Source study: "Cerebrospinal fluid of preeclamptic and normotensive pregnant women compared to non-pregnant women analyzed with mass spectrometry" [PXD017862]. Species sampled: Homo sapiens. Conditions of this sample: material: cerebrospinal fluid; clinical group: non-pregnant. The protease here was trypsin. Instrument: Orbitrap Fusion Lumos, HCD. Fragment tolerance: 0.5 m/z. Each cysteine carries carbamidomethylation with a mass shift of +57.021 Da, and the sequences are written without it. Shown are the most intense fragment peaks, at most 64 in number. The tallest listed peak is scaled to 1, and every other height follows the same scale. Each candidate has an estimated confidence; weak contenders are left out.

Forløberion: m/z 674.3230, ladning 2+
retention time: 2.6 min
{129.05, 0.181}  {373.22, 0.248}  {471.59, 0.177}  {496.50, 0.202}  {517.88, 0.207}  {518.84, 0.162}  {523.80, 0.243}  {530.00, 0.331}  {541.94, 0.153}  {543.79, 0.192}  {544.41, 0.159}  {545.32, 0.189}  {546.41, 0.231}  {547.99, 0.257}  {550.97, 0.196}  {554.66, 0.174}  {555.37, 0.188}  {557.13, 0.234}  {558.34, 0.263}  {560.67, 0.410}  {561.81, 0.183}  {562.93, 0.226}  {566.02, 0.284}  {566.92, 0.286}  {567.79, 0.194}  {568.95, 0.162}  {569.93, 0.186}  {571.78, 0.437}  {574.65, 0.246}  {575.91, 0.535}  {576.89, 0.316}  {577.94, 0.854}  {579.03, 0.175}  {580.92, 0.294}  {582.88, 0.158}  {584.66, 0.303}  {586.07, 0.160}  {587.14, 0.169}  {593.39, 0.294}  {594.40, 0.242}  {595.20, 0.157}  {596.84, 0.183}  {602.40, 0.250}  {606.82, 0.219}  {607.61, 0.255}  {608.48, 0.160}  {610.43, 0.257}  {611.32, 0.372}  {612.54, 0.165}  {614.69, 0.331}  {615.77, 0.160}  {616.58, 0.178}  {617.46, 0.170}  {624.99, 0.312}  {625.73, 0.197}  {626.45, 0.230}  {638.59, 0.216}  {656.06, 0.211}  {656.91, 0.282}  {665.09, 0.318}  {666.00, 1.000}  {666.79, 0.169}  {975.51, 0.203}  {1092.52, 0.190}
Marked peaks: no ion series assigned
Candidates, best first: unidentified